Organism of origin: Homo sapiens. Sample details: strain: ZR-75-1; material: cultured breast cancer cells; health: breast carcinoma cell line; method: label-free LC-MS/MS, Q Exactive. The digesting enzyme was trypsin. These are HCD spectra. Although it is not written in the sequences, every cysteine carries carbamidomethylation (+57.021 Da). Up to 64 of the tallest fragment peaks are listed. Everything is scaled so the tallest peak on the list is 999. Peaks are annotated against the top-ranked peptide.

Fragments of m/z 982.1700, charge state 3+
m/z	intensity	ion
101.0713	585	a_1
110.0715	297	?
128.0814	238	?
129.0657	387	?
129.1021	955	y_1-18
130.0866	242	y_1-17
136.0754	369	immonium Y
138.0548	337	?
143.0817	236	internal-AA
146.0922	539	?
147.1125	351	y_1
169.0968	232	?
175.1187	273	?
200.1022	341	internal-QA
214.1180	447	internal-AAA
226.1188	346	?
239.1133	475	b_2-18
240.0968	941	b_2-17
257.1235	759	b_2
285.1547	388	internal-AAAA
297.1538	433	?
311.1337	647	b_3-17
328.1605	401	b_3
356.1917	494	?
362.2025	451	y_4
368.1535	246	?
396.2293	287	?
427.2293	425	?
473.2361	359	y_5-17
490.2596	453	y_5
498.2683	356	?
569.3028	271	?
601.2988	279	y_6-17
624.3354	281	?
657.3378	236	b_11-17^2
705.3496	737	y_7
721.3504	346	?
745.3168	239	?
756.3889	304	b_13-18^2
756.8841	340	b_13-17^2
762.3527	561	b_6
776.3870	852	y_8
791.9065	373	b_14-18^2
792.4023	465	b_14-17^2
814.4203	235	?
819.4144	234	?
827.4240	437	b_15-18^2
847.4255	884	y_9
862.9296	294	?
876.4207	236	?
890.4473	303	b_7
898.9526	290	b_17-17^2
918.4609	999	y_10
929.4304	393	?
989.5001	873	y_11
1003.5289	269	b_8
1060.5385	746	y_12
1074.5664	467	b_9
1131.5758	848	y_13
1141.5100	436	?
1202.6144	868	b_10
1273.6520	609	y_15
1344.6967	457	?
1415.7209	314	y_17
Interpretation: QQAYRDKLAQQQAAAAAAAAAAASQQGSAK, 99%
Formula: C122H202N42O43
Matched intensity: 71%
Backbone bonds with an ion: 19 of 29
From protein: F-box-like/WD repeat-containing protein TBL1XR1 (TBL1XR1, Q9BZK7)
Position in protein: 96-125
Residues the ladder does not order: Y4-D6, Q11-A13, S24-Q25, G27-A29